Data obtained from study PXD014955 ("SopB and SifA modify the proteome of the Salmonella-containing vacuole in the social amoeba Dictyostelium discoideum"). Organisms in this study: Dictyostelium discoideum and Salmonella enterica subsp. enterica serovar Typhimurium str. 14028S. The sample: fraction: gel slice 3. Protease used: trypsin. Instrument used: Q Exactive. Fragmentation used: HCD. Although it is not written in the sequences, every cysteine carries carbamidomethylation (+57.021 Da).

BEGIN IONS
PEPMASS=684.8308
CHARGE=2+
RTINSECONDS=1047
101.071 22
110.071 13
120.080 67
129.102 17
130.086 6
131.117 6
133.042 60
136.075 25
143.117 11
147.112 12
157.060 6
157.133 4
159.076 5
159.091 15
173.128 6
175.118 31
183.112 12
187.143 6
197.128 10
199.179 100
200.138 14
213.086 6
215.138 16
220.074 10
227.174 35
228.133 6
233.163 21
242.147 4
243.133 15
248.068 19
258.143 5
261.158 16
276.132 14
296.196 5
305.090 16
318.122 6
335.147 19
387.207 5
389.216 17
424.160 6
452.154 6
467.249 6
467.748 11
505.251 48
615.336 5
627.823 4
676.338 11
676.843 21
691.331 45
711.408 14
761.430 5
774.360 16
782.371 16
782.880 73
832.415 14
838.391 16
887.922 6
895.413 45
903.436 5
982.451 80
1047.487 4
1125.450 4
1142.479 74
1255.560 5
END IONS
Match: LLCSGFWGICR, probability 99%
Modified residues: only the fixed ones
Elemental formula: C61H93N17O15S2
Theoretical neutral mass: 1367.6478 Da
Precursor mass error: -0.6 ppm
Matched intensity: 58%
Bond coverage: 9 of 10
From protein: Delta(14)-sterol reductase (erg24, Q54PP1)
Residues: 381-391
Fragment assignments: 120.08 Imm-F; 133.04 Imm-C(cam); 159.09 Imm-W; 175.12 y1; 199.18 a2; 220.07 int CS-CO; 227.17 b2; 248.07 int CS; 305.09 int CSG; 318.12 y2-NH3; 335.15 y2; 387.21 b3; 452.15 int CSGF; 505.25 y4; 691.33 y5; 838.39 y6; 895.41 y7; 982.45 y8; 1125.45 y9-NH3; 1142.48 y9; 1255.56 y10